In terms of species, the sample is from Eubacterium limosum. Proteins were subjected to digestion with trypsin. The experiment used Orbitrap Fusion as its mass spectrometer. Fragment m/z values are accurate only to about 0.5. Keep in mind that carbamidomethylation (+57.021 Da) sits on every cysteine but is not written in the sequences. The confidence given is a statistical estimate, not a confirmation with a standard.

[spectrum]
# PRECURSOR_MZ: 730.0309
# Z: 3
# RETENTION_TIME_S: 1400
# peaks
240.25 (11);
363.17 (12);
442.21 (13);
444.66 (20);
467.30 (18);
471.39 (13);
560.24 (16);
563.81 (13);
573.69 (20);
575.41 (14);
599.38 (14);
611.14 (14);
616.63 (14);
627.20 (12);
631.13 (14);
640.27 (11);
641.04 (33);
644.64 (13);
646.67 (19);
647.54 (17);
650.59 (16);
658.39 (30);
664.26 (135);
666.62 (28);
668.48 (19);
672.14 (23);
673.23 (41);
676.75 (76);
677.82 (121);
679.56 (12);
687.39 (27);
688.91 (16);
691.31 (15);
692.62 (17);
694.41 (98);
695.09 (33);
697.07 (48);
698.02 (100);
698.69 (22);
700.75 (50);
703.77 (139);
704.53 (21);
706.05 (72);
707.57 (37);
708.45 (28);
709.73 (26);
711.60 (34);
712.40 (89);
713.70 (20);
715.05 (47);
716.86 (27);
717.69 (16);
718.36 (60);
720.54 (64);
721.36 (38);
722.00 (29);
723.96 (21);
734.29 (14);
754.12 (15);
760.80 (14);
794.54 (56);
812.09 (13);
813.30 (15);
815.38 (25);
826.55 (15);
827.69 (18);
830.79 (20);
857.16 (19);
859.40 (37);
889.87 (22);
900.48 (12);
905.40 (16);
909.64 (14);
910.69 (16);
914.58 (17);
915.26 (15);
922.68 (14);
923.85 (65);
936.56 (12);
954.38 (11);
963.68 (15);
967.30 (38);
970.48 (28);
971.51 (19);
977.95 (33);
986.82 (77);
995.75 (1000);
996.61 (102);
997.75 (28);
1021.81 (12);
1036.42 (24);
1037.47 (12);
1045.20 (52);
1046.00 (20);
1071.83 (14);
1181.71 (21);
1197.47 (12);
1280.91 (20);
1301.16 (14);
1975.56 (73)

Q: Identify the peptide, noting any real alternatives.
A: VVGSESYADKDKDFSAQLTK
Chance of being right: 0.99

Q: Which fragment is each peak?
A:
| m/z | ion |
|---|---|
| 641.04 | y11++ |
| 664.26 | y18+++ |
| 694.41 | a7 |
| 697.07 | y19+++ |
| 698.02 | b13++ |
| 698.69 | y12++ |
| 794.54 | y7 |
| 967.30 | y17++ |
| 995.75 | y18++ |
| 1036.42 | b10 |
| 1045.20 | y19++ |

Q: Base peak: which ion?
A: The ion y18++ accounts for m/z 995.75: the last 18 residues (GSESYADKDKDFSAQLTK), charge 2+.

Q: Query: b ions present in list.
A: b10 and b13.

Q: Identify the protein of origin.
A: ABC transporter substrate-binding protein (B2M23_08740, A0AAC9W369), residues 207 to 226; it is shared, with other genes numbering 1.